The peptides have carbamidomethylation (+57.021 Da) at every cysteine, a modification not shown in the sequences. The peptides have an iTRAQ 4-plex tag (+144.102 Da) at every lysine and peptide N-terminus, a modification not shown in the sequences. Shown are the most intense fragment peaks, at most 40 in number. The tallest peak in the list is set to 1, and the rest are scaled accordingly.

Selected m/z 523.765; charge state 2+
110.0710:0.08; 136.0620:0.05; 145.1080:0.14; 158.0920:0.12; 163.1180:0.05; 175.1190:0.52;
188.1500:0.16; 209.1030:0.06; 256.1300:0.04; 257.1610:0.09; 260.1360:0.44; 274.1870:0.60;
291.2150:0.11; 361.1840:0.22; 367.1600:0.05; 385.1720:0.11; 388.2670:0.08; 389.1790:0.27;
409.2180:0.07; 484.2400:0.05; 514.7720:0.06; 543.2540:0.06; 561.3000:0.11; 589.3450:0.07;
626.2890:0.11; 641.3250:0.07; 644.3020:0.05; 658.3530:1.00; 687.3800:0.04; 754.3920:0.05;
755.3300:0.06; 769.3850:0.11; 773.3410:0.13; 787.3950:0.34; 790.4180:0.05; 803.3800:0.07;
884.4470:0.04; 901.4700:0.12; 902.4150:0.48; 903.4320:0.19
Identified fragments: 175.1190 y1, 274.1870 y2, 561.3000 y5, 658.3530 y6, 787.3950 y7, 260.1360 b1, 389.1790 b2, 543.2540 b4, 644.3020 b5, 773.3410 b6, 158.0920 y1-NH3, 257.1610 y2-NH3, 641.3250 y6-NH3, 769.3850 y7-H2O, 626.2890 b5-H2O, 755.3300 b6-H2O, 361.1840 a2, 256.1300 int(PGT), 385.1720 int(EPGT), 484.2400 int(PGTEV), 145.1080 whole tag
Likeliest peptide: DEPGTEVR - 99%
PTMs: only the fixed ones
Chemical formula: C40[13C]3H71N12[15N]O17
Calculated monoisotopic mass: 1045.5162 Da
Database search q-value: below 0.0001
Protein's organism: Mus musculus
Residues the ladder does not order: none

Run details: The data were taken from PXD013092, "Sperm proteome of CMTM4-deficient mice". Organism of origin: Mus musculus. Experimental condition: material: sperm; itraq mix: Cmtm4 knockout and wild type. Enzyme: trypsin. MS instrument: Q Exactive.